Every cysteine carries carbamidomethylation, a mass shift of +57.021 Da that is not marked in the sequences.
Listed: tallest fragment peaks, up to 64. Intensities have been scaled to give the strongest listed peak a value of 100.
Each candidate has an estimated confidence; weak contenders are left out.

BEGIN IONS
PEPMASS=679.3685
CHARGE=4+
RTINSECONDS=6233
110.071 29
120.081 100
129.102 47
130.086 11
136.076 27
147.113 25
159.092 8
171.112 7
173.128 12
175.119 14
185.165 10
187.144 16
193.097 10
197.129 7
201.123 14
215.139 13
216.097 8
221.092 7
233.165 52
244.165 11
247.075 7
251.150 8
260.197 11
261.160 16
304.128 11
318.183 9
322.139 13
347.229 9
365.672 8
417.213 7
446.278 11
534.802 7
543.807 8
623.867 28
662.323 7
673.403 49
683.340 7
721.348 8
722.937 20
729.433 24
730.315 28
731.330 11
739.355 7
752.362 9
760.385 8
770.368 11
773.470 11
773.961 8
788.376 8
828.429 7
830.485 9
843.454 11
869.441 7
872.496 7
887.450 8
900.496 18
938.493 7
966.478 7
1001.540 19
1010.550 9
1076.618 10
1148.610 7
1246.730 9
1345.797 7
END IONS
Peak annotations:
| m/z | ion |
|---|---|
| 147.113 | y1 +K |
| 260.197 | y2 +I |
| 347.229 | y3 +S |
| 1076.618 | y9 |
| 1246.730 | y11 +GL |
| 623.867 | y11^2+ |
| 1345.797 | y12 +V |
| 673.403 | y12^2+ |
| 722.937 | y13^2+ +V |
| 773.470 | y14^2+ +T |
| 830.485 | y15^2+ +N |
| 1010.550 | y19^2+ |
| 261.160 | b2 +FI |
| 318.183 | b3 +G |
| 129.102 | y1-18 |
| 130.086 | y1-17 |
| 872.496 | y16-17^2+ |
| 1001.540 | y19-18^2+ |
| 233.165 | a2 |
| 171.112 | internal IG |
| 173.128 | internal TV-28 |
| 187.144 | internal TL-28 |
| 193.097 | internal GY-28 |
| 197.129 | internal TL-18 |
| 201.123 | internal TV |
| 215.139 | internal TL |
| 216.097 | internal TN |
| 221.092 | internal GY |
| 251.150 | internal IH |
| 304.128 | internal GYT-18 |
| 322.139 | internal GYT |
| 110.071 | immonium H |
| 120.081 | immonium F |
| 136.076 | immonium Y |
Rank 1: FIGYTLGSDTNTVVGLPRPIHESIK [0.99]
Calculated monoisotopic mass: 2713.4439 Da; Mass error: +0.4 ppm; Protein match: Striatin-interacting protein 1 (Strip1, Q8C079); Residues: 444-468; Observed mass: 2713.445 Da

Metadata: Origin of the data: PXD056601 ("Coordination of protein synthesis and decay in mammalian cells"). The sample was prepared from Mus musculus. Digestion was done with trypsin. Fragmentation was carried out by HCD, with Orbitrap Exploris 480 as the instrument.